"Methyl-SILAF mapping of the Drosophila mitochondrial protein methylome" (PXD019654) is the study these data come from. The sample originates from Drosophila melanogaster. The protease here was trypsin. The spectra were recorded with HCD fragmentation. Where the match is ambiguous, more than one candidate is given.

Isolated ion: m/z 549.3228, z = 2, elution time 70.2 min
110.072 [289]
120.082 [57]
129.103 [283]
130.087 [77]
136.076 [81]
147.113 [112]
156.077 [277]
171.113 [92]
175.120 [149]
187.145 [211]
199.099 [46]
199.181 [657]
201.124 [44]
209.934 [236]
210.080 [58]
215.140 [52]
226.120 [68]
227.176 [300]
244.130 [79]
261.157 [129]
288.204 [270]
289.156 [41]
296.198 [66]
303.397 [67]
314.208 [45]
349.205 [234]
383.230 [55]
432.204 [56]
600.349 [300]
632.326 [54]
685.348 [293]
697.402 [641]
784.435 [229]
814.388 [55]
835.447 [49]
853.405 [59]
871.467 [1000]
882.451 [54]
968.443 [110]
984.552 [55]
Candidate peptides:
  LLSSPPSVAAR	0.99
PTMs: none
Precursor error: +6.4 ppm
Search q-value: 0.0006
From protein: Mitochondrial-processing peptidase subunit alpha (Mppa, Q7K3W2)
Taxon: Drosophila melanogaster
Observed mass: 1096.631 Da
Order not shown by the fragments: P6-A10
Annotation:
171.113,VA internal
175.120,y1
199.181,a2
201.124,LS internal
227.176,b2
296.198,b3-H2O
314.208,b3
349.205,y7²⁺
383.230,b4-H2O
600.349,y6
697.402,y7
784.435,y8
871.467,y9
984.552,y10